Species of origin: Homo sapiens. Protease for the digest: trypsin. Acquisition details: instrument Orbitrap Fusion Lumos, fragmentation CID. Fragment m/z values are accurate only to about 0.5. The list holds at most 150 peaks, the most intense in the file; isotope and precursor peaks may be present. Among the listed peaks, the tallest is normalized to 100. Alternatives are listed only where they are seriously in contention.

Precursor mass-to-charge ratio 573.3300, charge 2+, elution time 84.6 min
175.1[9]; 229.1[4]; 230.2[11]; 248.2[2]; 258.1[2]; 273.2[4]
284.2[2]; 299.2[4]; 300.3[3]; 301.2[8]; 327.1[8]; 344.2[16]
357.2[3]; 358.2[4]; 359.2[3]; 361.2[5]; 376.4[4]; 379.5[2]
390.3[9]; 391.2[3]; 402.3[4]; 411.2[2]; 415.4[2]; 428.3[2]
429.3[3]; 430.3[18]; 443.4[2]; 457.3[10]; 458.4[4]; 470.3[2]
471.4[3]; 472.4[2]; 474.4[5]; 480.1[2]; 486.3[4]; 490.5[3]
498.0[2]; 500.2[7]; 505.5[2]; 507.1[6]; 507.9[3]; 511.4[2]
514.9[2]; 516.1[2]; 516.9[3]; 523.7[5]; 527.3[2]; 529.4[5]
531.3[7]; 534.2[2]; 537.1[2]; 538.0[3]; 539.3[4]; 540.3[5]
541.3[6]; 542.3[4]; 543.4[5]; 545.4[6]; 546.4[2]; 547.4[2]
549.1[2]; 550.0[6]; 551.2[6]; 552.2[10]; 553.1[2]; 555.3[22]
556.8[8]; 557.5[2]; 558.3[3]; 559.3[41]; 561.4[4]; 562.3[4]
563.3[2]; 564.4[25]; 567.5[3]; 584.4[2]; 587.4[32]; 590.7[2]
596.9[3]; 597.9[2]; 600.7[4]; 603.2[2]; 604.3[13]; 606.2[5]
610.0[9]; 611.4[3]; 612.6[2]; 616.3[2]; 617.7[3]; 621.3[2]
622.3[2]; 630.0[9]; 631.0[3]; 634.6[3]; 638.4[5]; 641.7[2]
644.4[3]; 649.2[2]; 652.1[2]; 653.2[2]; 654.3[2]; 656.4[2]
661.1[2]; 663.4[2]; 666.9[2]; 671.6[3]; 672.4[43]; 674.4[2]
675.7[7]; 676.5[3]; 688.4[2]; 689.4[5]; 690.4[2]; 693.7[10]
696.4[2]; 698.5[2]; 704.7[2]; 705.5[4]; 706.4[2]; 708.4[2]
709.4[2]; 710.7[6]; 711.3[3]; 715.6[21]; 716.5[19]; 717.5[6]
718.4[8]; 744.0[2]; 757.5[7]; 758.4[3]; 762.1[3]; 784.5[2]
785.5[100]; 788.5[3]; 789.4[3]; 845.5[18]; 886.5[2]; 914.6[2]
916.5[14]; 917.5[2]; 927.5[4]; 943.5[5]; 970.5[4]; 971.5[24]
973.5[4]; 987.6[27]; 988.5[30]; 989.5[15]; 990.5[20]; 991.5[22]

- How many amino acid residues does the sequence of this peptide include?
  Number of residues: 7.

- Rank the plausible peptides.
  [+229.1629]-AEELLWR, 99%

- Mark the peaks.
  175.1 = y1 | 273.2 = a1 | 301.2 = b1 | 344.2 = y2-NH3 | 361.2 = y2 | 402.3 = a2 | 430.3 = b2 | 457.3 = y3-NH3 | 474.4 = y3 | 531.3 = a3 | 541.3 = b3-H2O | 559.3 = b3 | 564.4 = precursor-H2O++ | 587.4 = y4 | 672.4 = b4 | 698.5 = y5-H2O | 716.5 = y5 | 717.5 = y5 13C | 785.5 = b5 | 845.5 = y6 | 971.5 = b6

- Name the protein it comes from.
  Nonsense-mediated mRNA decay factor SMG5 (SMG5, Q9UPR3), residues 78 to 84.